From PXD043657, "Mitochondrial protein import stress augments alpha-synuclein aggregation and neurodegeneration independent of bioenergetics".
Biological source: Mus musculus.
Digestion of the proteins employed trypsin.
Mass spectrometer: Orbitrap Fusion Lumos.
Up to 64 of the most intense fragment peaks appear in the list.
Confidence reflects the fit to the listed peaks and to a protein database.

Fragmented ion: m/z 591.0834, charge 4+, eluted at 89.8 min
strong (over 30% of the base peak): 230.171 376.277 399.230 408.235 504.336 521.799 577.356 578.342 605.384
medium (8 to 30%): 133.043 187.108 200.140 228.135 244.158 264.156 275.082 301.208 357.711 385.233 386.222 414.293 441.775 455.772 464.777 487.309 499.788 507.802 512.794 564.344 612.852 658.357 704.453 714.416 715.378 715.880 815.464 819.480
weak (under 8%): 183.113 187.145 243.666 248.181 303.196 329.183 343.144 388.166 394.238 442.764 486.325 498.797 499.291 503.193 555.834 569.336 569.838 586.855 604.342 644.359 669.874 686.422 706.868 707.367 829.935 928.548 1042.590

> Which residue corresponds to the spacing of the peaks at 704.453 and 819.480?
The difference is 115.027, which corresponds to aspartate (D), residue mass 115.027.

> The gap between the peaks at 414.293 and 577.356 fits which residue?
gap=163.063; residue=tyrosine (Y); residue mass=163.063

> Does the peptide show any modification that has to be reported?
Yes, namely a TMT 6/10/11-plex tag on the N-terminus, carbamidomethylation on C9 and a TMT 6/10/11-plex tag on K16.

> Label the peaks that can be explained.
376.28 is y1 +K[+229.1629], 504.34 is y2 +Q, 605.38 is y3 +T, 303.20 is y3(2+), 704.45 is y4 +V, 819.48 is y5 +D, 301.21 is b1 +[+229.1629]-A, 414.29 is b2 +I, 577.36 is b3 +Y, 714.42 is b4 +H, 357.71 is b4(2+), 815.46 is b5 +T, 408.24 is b5(2+), 928.55 is b6 +L, 464.78 is b6(2+), 1042.59 is b7 +N, 521.80 is b7(2+), 578.34 is b8(2+) +L, 658.36 is b9(2+) +C[+57.0215], 715.38 is b10(2+) +N, 486.33 is y2-H2O, 487.31 is y2-NH3, 244.16 is y2-NH3(2+), 399.23 is b5-H2O(2+), 455.77 is b6-H2O(2+), 512.79 is b7-H2O(2+), 569.34 is b8-H2O(2+), 706.87 is b10-NH3(2+), 686.42 is a4, 200.14 is LN-CO internal, 228.14 is LN internal, 275.08 is C[+57.0215]N internal, 329.18 is TLN internal, 388.17 is NLC[+57.0215] internal, 503.19 is C[+57.0215]NID internal, 133.04 is Imm-C(cam), 230.17 is intact tag, 569.84 is b8-H2O(2+) isotope, 707.37 is b10-NH3(2+) isotope, 715.88 is b10(2+) isotope

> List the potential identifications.
[+229.1629]-AIYHTLNLC[+57.0215]NIDVTQK[+229.1629] (confidence 0.99)